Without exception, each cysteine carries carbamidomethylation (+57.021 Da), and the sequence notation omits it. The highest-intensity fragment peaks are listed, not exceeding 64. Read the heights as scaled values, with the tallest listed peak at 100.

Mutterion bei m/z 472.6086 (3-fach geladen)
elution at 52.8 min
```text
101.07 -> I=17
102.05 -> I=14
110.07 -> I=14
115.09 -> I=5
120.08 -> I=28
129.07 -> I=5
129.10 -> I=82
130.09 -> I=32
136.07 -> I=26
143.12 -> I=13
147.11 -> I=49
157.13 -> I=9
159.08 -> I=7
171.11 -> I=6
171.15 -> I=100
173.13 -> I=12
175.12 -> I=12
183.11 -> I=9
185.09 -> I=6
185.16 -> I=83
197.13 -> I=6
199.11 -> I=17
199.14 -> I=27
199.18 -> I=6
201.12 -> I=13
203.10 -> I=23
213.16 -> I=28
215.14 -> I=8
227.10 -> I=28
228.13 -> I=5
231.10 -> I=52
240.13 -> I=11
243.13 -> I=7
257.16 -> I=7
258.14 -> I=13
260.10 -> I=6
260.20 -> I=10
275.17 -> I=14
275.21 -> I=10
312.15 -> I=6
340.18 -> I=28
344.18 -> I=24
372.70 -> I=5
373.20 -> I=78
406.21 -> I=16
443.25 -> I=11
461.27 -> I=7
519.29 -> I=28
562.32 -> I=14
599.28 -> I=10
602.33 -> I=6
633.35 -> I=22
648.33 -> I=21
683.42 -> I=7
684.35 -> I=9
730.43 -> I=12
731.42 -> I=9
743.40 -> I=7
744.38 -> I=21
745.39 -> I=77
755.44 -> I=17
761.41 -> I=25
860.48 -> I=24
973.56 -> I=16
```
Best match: IVTELVQATGEKK, firm
Chemical formula: C62H110N16O21 | Theoretical neutral mass: 1414.8031 Da | Error: +0.6 ppm | Bond coverage: 9 of 12 | Observed mass: 1414.804 Da | Residues whose order the peaks leave open: I1-V2, T3-E4, G10-E11
Peak labels:
147.11,y1
275.21,y2
461.27,y4
562.32,y5
633.35,y6
761.41,y7
860.48,y8
973.56,y9
602.33,y11++
213.16,b2
443.25,b4
129.10,y1-H2O
130.09,y1-NH3
743.40,y7-H2O
744.38,y7-NH3
372.70,y7-NH3++
185.16,a2
344.18,internal TEL
101.07,imm(Q)
102.05,imm(E)

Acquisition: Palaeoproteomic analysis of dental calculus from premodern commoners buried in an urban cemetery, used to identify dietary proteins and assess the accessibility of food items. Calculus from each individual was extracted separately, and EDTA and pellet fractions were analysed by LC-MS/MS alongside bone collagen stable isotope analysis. Sample conditions: organism: Homo sapiens; material: dental calculus (archaeological). The sample was digested using trypsin. The instrument was Q Exactive Plus, and the fragmentation method was HCD.